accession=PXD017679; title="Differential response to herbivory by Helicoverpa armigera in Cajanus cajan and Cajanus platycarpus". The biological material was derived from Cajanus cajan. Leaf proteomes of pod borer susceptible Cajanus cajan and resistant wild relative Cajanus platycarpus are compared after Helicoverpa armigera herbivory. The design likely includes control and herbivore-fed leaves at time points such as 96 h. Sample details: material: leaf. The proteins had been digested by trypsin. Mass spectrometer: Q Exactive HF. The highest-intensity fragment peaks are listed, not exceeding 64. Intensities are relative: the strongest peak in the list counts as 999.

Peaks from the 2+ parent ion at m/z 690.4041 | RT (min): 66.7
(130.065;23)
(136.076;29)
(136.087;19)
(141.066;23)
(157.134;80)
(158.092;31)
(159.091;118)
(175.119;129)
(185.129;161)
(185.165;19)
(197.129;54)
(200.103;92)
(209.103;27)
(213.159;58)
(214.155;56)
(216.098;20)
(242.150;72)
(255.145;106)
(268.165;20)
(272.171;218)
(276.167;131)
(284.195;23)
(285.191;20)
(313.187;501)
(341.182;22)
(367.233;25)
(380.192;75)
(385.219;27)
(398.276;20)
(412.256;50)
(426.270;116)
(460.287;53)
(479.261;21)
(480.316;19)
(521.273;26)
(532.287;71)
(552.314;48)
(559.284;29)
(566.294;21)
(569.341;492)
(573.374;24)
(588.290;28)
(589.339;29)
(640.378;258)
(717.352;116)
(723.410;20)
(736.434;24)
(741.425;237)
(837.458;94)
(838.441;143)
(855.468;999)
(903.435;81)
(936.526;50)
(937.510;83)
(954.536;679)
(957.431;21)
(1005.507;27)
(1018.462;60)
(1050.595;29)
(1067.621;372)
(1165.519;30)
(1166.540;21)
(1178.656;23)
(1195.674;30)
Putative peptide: LAQLVNTAPSIPR (very high, 99%)
Molecular formula: C61H106N18O18; Error: +0.3 ppm; Intensity explained: 81%; Bonds covered: 9 of 12; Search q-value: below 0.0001; Protein match: Beta-D-xylosidase 7 (KK1_005128, A0A151TZR9); Species: Cajanus cajan; Neutral mass: 1378.794 Da; Order taken from the database: L1-A2, P9-I11
Peak labels:
(130.065;23) [unknown]
(136.076;29) [unknown]
(136.087;19) [unknown]
(141.066;23) [unknown]
(157.134;80) [a2]
(158.092;31) [y1-NH3]
(159.091;118) [unknown]
(175.119;129) [y1]
(185.129;161) [b2]
(185.165;19) [int LV-CO]
(197.129;54) [unknown]
(200.103;92) [int AQ]
(209.103;27) [unknown]
(213.159;58) [int LV]
(214.155;56) [int QL-CO]
(216.098;20) [int NT]
(242.150;72) [int QL]
(255.145;106) [y2-NH3]
(268.165;20) [unknown]
(272.171;218) [y2]
(276.167;131) [unknown]
(284.195;23) [unknown]
(285.191;20) [a3]
(313.187;501) [b3]
(341.182;22) [unknown]
(367.233;25) [unknown]
(380.192;75) [unknown]
(385.219;27) [unknown]
(398.276;20) [a4]
(412.256;50) [int AQLV]
(426.270;116) [b4]
(460.287;53) [unknown]
(479.261;21) [unknown]
(480.316;19) [unknown]
(521.273;26) [unknown]
(532.287;71) [unknown]
(552.314;48) [y5-NH3]
(559.284;29) [unknown]
(566.294;21) [unknown]
(569.341;492) [y5]
(573.374;24) [unknown]
(588.290;28) [unknown]
(589.339;29) [y11-H2O 2+]
(640.378;258) [y6]
(717.352;116) [unknown]
(723.410;20) [b7-NH3]
(736.434;24) [unknown]
(741.425;237) [y7]
(837.458;94) [y8-H2O]
(838.441;143) [y8-NH3]
(855.468;999) [y8]
(903.435;81) [unknown]
(936.526;50) [y9-H2O]
(937.510;83) [y9-NH3]
(954.536;679) [y9]
(957.431;21) [unknown]
(1005.507;27) [unknown]
(1018.462;60) [unknown]
(1050.595;29) [y10-NH3]
(1067.621;372) [y10]
(1165.519;30) [unknown]
(1166.540;21) [unknown]
(1178.656;23) [y11-NH3]
(1195.674;30) [y11]
Likely also present: AHPGGPAVSEFDWGTGETPR/3 at m/z 689.99, with b2 = 209.103; y5 = 559.284; b7 = 588.290; y7 = 717.352; b10 = 903.435; y9 = 1018.462